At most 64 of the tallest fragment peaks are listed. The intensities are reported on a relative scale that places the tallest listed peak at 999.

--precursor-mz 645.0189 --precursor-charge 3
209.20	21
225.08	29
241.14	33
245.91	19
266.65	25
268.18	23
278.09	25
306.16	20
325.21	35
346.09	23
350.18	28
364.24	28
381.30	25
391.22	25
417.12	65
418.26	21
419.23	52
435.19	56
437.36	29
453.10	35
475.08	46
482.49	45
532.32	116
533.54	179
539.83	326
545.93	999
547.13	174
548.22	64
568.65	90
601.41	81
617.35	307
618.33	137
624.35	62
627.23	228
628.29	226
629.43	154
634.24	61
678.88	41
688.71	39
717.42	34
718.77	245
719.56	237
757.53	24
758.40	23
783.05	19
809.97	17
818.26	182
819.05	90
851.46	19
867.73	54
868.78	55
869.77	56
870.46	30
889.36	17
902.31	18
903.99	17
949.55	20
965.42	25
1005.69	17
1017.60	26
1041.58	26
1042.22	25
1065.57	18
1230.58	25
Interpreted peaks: b16(3+) 539.83; b6 545.93; y18(3+) 601.41; y6 634.24
Candidate sequences: {"MTGKAGEALSKPKSETVAK": "90%"}
Modifications: none; Theoretical neutral mass: 1932.0350 Da; Precursor error: -0.1 ppm; Bonds covered: 4 of 18; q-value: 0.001; Measured neutral mass: 1932.035 Da

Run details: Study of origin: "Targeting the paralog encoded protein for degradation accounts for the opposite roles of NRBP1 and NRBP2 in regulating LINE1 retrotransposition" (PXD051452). Taxonomy: Homo sapiens. Conditions of this sample: strain: MCF-7; material: cells; extract: immunoprecipitate, in-gel trypsin digest. Enzymatic digestion was performed using trypsin. Low-resolution MS/MS; allow 0.5 m/z on fragment masses.